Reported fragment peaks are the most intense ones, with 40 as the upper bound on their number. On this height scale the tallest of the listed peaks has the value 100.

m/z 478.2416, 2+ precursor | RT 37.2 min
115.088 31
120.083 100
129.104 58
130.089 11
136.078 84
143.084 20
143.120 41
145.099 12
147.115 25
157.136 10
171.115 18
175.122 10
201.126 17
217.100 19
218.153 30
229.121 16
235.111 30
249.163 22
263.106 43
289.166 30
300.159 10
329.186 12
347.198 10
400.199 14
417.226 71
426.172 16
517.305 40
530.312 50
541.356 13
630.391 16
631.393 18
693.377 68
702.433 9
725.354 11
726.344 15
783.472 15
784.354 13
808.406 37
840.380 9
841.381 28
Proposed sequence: FDYIQGGR, 0.99
PTMs: none
Formula: C43H62N12O13
Monoisotopic mass: 954.4559 Da
Precursor error: +13.3 ppm
Matched intensity: 50%
Backbone bonds with an ion: 6 of 7
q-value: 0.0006
Taxon: Carnobacterium maltaromaticum
Precursor neutral mass: 954.469 Da
Ions assigned:
- 120.083: F immonium
- 136.078: Y immonium
- 175.122: y1
- 235.111: a2
- 263.106: b2
- 289.166: y3
- 400.199: y4-NH3
- 417.226: y4
- 426.172: b3
- 530.312: y5
- 693.377: y6
- 808.406: y7

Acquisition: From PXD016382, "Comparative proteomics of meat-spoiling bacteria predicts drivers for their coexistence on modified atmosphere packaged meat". Sample conditions: material: bacterial cells; medium: meat simulation medium; time: exponential growth phase. The digest was prepared with trypsin. Fragment spectra were generated by HCD and measured on Q Exactive HF-X.